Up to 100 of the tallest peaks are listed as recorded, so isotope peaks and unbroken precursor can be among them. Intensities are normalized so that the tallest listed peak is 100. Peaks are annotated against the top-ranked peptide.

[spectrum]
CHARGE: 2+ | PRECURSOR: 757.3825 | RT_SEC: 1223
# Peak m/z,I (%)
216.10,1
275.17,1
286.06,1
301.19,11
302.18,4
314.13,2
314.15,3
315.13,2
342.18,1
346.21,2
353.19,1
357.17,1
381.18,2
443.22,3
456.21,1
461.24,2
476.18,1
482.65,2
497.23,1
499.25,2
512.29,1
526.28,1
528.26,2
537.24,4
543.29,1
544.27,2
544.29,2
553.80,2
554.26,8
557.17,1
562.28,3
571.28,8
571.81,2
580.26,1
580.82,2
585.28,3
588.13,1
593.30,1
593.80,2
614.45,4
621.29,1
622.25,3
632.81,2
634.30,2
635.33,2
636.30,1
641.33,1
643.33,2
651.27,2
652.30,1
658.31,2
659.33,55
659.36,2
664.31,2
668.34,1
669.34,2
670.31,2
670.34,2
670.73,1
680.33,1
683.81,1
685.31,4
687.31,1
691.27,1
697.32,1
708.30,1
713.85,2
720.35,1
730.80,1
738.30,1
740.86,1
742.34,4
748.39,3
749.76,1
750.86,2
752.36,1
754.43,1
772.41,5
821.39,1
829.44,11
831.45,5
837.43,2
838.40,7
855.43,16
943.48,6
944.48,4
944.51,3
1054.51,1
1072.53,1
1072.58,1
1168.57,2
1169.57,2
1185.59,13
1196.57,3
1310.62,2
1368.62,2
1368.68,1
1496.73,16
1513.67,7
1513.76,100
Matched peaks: y_3 +AGK (275.17), y_4 +A (346.21), y_5 +D (461.24), y_6 +T (562.28), y_7 +P (659.33), y_8 +L (772.41), y_9 +G (829.44), y_10 +N (943.48), y_12 +NQ (1185.59), y_12++ (593.30), b_3 +TGG (216.10), b_5 +IN (443.22), b_6 +Q (571.28), b_7 +N (685.31), b_8 +G (742.34), b_9 +L (855.43), b_12 +PTD (1168.57), b_14 +AA (1310.62), y_6-H2O (544.27), y_7-H2O (641.33), y_11-NH3 (1054.51), y_14-H2O++ (669.34), b_6-NH3 (554.26), b_9-H2O (837.43), b_9-NH3 (838.40), p-H2O++ (748.39), p (1513.76), internal-DAAG (315.13), internal-GGIN (342.18), internal-PTDAA (456.21), y_10 M+1 (944.48), b_12 M+1 (1169.57)
Assignment: TGGINQNGLPTDAAGK
Confidence: 0.99
Modifications: none
Calculated monoisotopic mass: 1512.7532 Da
Precursor error: -1.8 ppm
Matched intensity: 65%
Organism: Caulobacter vibrioides
Measured neutral mass: 1512.750 Da
Order taken from the database: T1-G3, G15-K16

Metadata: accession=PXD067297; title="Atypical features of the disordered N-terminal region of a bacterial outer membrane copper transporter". Origin (species): Caulobacter vibrioides NA1000. Conditions of this sample: strain: NA1000; medium: PYE. Proteins were digested with trypsin. The mass spectrometer used for acquisition was timsTOF Pro.